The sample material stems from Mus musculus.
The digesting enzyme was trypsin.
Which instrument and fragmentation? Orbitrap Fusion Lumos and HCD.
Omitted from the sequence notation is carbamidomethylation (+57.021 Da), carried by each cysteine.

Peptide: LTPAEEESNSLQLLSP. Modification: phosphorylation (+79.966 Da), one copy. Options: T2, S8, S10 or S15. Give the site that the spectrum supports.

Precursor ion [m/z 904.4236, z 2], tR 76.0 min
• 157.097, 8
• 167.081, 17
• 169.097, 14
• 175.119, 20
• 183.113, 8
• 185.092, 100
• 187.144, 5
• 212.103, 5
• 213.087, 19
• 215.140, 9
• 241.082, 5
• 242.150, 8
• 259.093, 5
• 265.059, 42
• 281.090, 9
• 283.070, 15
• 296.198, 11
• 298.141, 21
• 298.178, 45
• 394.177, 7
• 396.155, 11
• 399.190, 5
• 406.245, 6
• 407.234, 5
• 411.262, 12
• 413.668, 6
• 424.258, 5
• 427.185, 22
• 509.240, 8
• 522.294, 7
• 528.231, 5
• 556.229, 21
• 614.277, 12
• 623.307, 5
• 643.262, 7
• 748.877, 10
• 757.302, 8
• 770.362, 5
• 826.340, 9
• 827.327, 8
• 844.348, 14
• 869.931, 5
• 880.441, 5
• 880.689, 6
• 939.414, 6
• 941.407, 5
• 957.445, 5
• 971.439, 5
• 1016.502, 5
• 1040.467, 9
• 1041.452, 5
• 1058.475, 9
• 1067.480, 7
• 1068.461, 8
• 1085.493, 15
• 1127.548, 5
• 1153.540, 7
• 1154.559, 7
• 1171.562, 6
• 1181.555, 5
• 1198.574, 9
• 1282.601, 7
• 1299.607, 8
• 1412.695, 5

It is S15, and not S10, that fits y2 at 283.070, y3 at 396.155 and b10 at 1058.475. Agreement with y2 at 283.070, y3 at 396.155 and b10 at 1058.475 is found for S15 but not for S8. When tested against y2 at 283.070, y3 at 396.155 and b10 at 1058.475, the placement at S15 holds and the placement at T2 does not. The answer is S15, corresponding to LTPAEEESNSLQLLS[Phospho]P.

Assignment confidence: 0.99
Annotation:
169.097 → internal PA
185.092 → y2-H3PO4
187.144 → a2
215.140 → b2
241.082 → internal EE-H2O
242.150 → internal LQ
259.093 → internal EE
265.059 → y2-H2O
281.090 → internal LS[Phospho]
283.070 → y2
298.141 → internal PAE
298.178 → y3-H3PO4
394.177 → internal LLS[Phospho]
396.155 → y3
399.190 → internal TPAE
411.262 → y4-H3PO4
427.185 → internal PAEE
509.240 → y4
556.229 → internal PAEEE
623.307 → b6-H2O
643.262 → internal PAEEES
770.362 → b7
971.439 → b9
1040.467 → b10-H2O
1041.452 → b10-NH3
1058.475 → b10
1153.540 → b11-H2O
1171.562 → b11
1282.601 → b12-NH3
1299.607 → b12
1412.695 → b13